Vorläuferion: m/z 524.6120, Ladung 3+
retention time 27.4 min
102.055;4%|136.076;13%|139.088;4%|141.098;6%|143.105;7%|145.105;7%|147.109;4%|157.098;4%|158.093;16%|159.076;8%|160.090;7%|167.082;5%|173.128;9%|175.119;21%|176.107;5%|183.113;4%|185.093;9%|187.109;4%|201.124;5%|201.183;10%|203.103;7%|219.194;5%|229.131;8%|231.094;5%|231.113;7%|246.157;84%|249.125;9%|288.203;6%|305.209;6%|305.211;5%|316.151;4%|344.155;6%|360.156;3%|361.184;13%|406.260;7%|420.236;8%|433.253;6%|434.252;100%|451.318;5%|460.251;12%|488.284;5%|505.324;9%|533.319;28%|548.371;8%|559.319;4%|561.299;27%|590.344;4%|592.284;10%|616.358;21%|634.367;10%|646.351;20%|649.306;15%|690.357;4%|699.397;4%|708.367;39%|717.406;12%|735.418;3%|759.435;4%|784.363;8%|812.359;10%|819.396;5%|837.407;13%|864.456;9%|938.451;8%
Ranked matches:
1. [iTRAQ8plex]-EVTTEFTVDAR | 99%
Modified residues: an iTRAQ 8-plex tag on the N-terminus
Chemical formula: C61[13C]7H110N17[15N]O24
Theoretical neutral mass: 1570.8146 Da
Precursor error: -0.2 ppm
Intensity explained: 70%
Cleavages seen: 10 of 10
Source protein: Filamin-C (Flnc, Q8VHX6)
Fragment assignments: [(175.119, "y1"), (246.157, "y2"), (361.184, "y3"), (460.251, "y4"), (561.299, "y5"), (708.367, "y6"), (837.407, "y7"), (938.451, "y8"), (434.252, "b1"), (533.319, "b2"), (634.367, "b3"), (735.418, "b4"), (864.456, "b5"), (158.093, "y1-NH3"), (229.131, "y2-NH3"), (344.155, "y3-NH3"), (690.357, "y6-H2O"), (819.396, "y7-H2O"), (616.358, "b3-H2O"), (717.406, "b4-H2O"), (406.260, "a1"), (505.324, "a2"), (173.128, "int VT-CO"), (183.113, "int VT-H2O"), (185.093, "int TT-H2O"), (201.124, "int VT"), (203.103, "int TT"), (231.113, "int FT-H2O"), (249.125, "int FT"), (316.151, "int TVD"), (102.055, "imm(E)"), (305.211, "intact tag")]

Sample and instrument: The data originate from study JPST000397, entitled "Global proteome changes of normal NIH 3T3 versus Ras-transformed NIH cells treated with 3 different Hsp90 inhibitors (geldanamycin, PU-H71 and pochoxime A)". The biological source of the sample is Mus musculus. Sample details: material: cultured fibroblast cells; time: 24 h treatment; medium: DMEM with 10% fetal bovine serum; mixed in run: normal NIH-3T3 and Ras-transformed NIH-3T3 cells treated with vehicle (DMSO), geldanamycin, PU-H71 or pochoxime A. Enzymatic digestion was performed using trypsin. Which instrument? TripleTOF 5600.